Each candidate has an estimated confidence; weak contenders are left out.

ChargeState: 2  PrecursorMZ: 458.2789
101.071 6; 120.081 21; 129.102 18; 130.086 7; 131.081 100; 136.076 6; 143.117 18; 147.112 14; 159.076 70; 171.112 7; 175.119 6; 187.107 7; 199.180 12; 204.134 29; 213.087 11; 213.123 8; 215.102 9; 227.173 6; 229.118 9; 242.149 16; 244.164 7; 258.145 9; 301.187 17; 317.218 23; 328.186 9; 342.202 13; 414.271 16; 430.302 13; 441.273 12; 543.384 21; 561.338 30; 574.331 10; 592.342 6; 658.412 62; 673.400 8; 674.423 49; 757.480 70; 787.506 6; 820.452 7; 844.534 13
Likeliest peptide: SAVDLLIGK (confidence 99%)
Modifications: none; Explained intensity: 69%; Bonds covered: 7 of 8; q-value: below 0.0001
Peak labels: 129.102 y1-H2O, 130.086 y1-NH3, 131.081 a2, 143.117 internal-AV-CO, 147.112 y1, 159.076 b2, 171.112 internal-AV, 187.107 y2-NH3, 199.180 internal-LL-CO, 204.134 y2, 215.102 internal-VD, 227.173 internal-LL, 229.118 internal-DL, 258.145 b3, 317.218 y3, 328.186 internal-VDL, 342.202 internal-DLL, 430.302 y4, 441.273 internal-VDLL, 543.384 y5, 658.412 y6, 757.480 y7
Probable co-eluting peptide: AGIIFIGPK/2 at m/z 458.29, with 242.149 b3, 244.164 y2, 301.187 y3, 414.271 y4, 561.338 y5, 674.423 y6, 787.506 y7

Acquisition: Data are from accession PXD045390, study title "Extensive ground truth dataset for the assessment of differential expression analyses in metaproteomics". Peptides were generated by digestion with trypsin. Acquisition details: instrument Orbitrap Exploris 480, fragmentation HCD.